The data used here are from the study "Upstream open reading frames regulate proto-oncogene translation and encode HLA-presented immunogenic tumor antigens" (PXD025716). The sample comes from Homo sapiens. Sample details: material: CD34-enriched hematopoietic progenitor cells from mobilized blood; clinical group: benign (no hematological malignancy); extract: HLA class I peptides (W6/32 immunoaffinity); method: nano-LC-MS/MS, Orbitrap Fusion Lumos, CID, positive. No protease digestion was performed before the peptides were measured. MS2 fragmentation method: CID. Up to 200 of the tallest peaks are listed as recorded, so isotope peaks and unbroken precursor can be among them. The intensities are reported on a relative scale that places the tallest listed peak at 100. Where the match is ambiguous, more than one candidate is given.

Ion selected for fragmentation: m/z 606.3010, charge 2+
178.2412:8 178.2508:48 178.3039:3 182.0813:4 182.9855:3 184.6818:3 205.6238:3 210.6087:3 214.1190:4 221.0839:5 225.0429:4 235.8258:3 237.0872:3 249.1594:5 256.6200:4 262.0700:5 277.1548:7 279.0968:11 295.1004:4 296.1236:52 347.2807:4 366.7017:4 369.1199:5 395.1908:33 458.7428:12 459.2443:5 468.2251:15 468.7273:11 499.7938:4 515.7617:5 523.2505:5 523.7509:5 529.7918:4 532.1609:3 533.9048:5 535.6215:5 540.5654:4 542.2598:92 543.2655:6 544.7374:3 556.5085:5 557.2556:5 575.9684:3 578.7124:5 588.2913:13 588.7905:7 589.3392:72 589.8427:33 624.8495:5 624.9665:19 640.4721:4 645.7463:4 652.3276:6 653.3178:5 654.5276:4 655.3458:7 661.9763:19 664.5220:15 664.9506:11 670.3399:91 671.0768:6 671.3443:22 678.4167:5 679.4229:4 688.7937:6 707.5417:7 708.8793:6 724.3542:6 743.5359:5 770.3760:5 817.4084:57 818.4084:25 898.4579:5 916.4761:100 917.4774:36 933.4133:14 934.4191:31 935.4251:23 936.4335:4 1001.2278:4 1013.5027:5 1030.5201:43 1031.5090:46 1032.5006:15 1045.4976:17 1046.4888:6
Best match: QELADLFVNY (0.99)
PTMs: none; Calculated mass: 1210.5870 Da; Precursor mass error: +0.4 ppm; Bonds covered: 6 of 9; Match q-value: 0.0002; Protein: Glycine--tRNA ligase (GARS1, P41250); Organism: Homo sapiens; Order not fixed by the main ion series: Q1-A4
Ion assignments:
  182.0813 y1
  214.1190 internal-VN
  279.0968 y2-NH3
  296.1236 y2
  395.1908 y3
  542.2598 y4
  543.2655 y4 M+1
  557.2556 b5
  652.3276 b6-H2O
  653.3178 b6-NH3
  655.3458 y5
  670.3399 b6
  671.3443 b6 M+1
  770.3760 y6
  817.4084 b7
  818.4084 b7 M+1
  898.4579 b8-H2O
  916.4761 b8
  917.4774 b8 M+1
  1030.5201 b9